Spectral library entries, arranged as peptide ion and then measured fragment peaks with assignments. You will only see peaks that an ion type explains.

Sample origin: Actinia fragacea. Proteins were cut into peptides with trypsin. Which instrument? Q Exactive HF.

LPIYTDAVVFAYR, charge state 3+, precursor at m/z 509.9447
120.081 (0.41) (immonium F)
136.075 (0.10) (immonium Y)
158.092 (0.03) (y1-NH3)
171.113 (0.01) (internal AV)
175.118 (0.19) (y1)
183.148 (0.07) (a2)
191.117 (0.05) (internal FA-CO)
207.112 (0.04) (internal AY-CO)
211.143 (0.13) (b2)
219.112 (0.03) (internal FA)
219.148 (0.07) (internal VF-CO)
235.107 (0.04) (internal AY)
247.143 (0.06) (internal VF)
278.647 (0.04) (y4^2)
286.139 (0.02) (internal DAV)
288.118 (0.04) (internal TDA)
318.180 (0.03) (internal VFA)
321.154 (0.10) (y2-NH3)
324.227 (0.04) (b3)
328.181 (0.01) (y5^2)
338.181 (0.13) (y2)
374.206 (0.09) (internal PIY)
380.145 (0.02) (internal YTD)
387.186 (0.02) (internal TDAV)
392.191 (0.03) (y3-NH3)
409.218 (0.37) (y3)
451.180 (0.03) (internal YTDA)
459.295 (0.03) (a4)
475.254 (0.07) (internal PIYT)
487.289 (0.03) (b4)
539.257 (0.03) (y4-NH3)
556.285 (1.00) (y4)
570.327 (0.02) (b5-H2O)
588.339 (0.02) (b5)
590.281 (0.09) (internal PIYTD)
655.354 (0.60) (y5)
661.315 (0.14) (internal PIYTDA)
685.354 (0.01) (b6-H2O)
703.363 (0.13) (b6)
746.404 (0.11) (a7)
754.419 (0.03) (y6)
756.389 (0.03) (b7-H2O)
774.399 (0.21) (b7)
845.473 (0.04) (a8)
855.453 (0.02) (b8-H2O)
873.468 (0.06) (b8)
Est. probability: 99%

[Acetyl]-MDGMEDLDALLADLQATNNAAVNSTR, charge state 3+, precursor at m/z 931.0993
104.053 (0.20) (immonium M)
146.063 (0.07) (a1)
173.055 (0.05) (internal DG)
174.058 (0.26) (b1)
175.119 (0.09) (y1)
245.076 (0.06) (internal ED)
261.088 (0.05) (a2)
289.084 (0.40) (b2)
298.211 (0.08) (internal ALL)
300.154 (0.18) (internal LDA)
318.112 (0.06) (a3)
346.105 (1.00) (b3)
363.196 (0.10) (y3)
413.236 (0.09) (internal LDAL)
415.181 (0.10) (internal DLDA)
433.138 (0.10) (internal DGME)
477.145 (0.16) (b4)
477.239 (0.27) (y4)
576.306 (0.17) (y5)
647.344 (0.32) (y6)
718.376 (0.12) (y7)
721.209 (0.06) (b6)
832.424 (0.10) (y8)
834.298 (0.07) (b7)
946.467 (0.23) (y9)
1047.512 (0.35) (y10)
1118.551 (0.36) (y11)
1229.584 (0.09) (y12-NH3)
1246.611 (0.30) (y12)
1359.699 (0.08) (y13)
1360.699 (0.11) (y13 isotope)
1474.710 (0.16) (y14)
1545.749 (0.12) (y15)
1546.753 (0.16) (y15 isotope)
1658.826 (0.06) (y16)
Est. probability: 99%

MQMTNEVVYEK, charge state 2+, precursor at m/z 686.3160
101.071 (0.17) (immonium Q)
101.107 (0.07) (immonium K)
102.055 (0.07) (immonium E)
104.053 (1.00) (immonium M)
129.102 (0.83) (y1-H2O)
130.086 (0.11) (y1-NH3)
136.075 (0.35) (immonium Y)
147.112 (0.30) (y1)
232.110 (0.05) (a2)
243.079 (0.30) (b2-NH3)
258.144 (0.13) (y2-H2O)
260.106 (0.86) (b2)
276.154 (0.18) (y2)
343.160 (0.06) (internal NEV)
345.139 (0.06) (internal TNE)
439.216 (0.36) (y3)
442.229 (0.06) (internal NEVV)
444.207 (0.10) (internal TNEV)
476.177 (0.06) (internal MTNE)
538.285 (0.28) (y4)
611.787 (0.17) (y10-H2O^2)
637.352 (0.15) (y5)
766.395 (0.06) (y6)
880.433 (0.12) (y7)
964.465 (0.06) (y8-NH3)
981.477 (0.32) (y8)
1094.511 (0.06) (y9-H2O)
1112.527 (0.61) (y9)
1223.558 (0.10) (y10-NH3)
Est. probability: 99%